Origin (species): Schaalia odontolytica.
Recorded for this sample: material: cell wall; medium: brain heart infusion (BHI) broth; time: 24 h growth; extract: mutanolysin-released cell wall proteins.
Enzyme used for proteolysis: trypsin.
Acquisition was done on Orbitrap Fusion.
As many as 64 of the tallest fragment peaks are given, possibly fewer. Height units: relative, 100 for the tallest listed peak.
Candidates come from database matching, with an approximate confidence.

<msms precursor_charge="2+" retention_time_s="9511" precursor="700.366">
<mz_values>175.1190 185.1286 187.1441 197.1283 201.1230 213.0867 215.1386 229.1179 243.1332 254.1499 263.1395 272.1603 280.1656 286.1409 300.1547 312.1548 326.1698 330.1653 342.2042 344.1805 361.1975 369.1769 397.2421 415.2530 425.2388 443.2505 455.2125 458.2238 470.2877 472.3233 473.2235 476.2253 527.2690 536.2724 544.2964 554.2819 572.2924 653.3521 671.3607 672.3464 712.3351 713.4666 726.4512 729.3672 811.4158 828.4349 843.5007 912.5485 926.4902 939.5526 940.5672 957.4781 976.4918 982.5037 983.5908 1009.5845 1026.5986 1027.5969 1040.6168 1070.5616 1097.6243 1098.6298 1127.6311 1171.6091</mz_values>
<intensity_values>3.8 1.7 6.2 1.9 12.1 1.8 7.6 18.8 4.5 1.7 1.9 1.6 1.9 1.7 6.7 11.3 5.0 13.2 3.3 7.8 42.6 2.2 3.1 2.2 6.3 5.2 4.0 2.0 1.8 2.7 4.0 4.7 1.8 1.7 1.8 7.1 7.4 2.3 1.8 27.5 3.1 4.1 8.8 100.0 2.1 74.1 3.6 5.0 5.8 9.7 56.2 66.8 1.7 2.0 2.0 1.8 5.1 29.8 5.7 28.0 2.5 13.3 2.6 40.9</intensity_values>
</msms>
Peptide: VETLEVGPVDWR
Match probability: 99%
Modifications: none | Chemical formula: C63H98N16O20 | Matched intensity: 74% | Bond coverage: 9 of 11 | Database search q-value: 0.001 | Neutral mass: 1398.717 Da | Order not shown by the fragments: V1-E2, P8-V9
Explained peaks:
175.1190	y1+
187.1441	int TL-CO
197.1283	int PV
201.1230	a2+
215.1386	int TL
229.1179	b2+
243.1332	int LE
254.1499	int VGP
286.1409	int EVG
312.1548	b3-H2O+
326.1698	int ETL-H2O
330.1653	b3+
342.2042	int LEV
344.1805	int ETL
361.1975	y2+
369.1769	int GPVD
415.2530	a4+
425.2388	b4-H2O+
443.2505	b4+
473.2235	int ETLE
476.2253	y3+
527.2690	y9-NH3++
544.2964	a5+
554.2819	b5-H2O+
572.2924	b5+
653.3521	b6-H2O+
671.3607	b6+
672.3464	y5+
712.3351	y6-NH3+
729.3672	y6+
811.4158	y7-NH3+
828.4349	y7+
957.4781	y8+
1070.5616	y9+
1171.6091	y10+